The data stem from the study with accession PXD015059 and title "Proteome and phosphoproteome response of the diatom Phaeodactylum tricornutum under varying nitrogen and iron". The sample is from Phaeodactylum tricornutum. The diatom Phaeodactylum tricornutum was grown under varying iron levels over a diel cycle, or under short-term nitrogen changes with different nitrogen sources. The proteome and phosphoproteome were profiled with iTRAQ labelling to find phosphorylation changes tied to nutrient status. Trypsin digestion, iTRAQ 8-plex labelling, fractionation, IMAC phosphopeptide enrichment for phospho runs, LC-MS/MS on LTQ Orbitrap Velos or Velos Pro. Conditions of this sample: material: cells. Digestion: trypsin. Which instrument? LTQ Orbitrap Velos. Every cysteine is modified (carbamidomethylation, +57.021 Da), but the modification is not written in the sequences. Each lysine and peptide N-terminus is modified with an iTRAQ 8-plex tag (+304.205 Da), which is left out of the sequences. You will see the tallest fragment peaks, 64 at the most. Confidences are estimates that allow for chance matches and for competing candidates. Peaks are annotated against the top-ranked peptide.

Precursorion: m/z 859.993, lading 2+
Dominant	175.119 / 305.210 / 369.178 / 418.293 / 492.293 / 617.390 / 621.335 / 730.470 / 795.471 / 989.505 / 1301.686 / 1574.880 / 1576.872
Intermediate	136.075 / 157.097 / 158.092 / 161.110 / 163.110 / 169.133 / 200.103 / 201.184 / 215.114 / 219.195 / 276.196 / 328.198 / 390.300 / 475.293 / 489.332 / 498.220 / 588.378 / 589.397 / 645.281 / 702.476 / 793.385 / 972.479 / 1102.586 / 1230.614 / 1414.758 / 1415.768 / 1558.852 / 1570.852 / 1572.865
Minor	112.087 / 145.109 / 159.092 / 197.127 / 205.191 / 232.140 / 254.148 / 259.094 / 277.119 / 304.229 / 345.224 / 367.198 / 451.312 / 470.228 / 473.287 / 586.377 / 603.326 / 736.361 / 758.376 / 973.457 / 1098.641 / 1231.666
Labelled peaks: R-NH3 immonium = 112.09, internal VG = 157.10, y1-NH3 = 158.09, internal PV-CO = 169.13, y1 = 175.12, internal PV = 197.13, internal AQ = 200.10, y2-NH3 = 215.11, y2 = 232.14, internal PVG = 254.15, internal EF = 277.12, cleaved tag = 305.21, y3-NH3 = 328.20, y3 = 345.22, internal PVGD = 369.18, a1 = 390.30, b1 = 418.29, b2 = 489.33, y4 = 492.29, internal PVGDE = 498.22, a3 = 589.40, y5-H2O = 603.33, b3 = 617.39, y5 = 621.34, a4 = 702.48, b4 = 730.47, y6 = 736.36, y7 = 793.39, y9-NH3 = 972.48, y9 = 989.51, b8 = 1098.64, y10 = 1102.59, y12 = 1301.69
Leading candidate: IAQIPVGDEFLGR - 99%
Mods: only the fixed ones | Molecular formula: C71[13C]7H127N20[15N]O22 | Calculated monoisotopic mass: 1717.9670 Da | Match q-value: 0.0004 | Taxon: Phaeodactylum tricornutum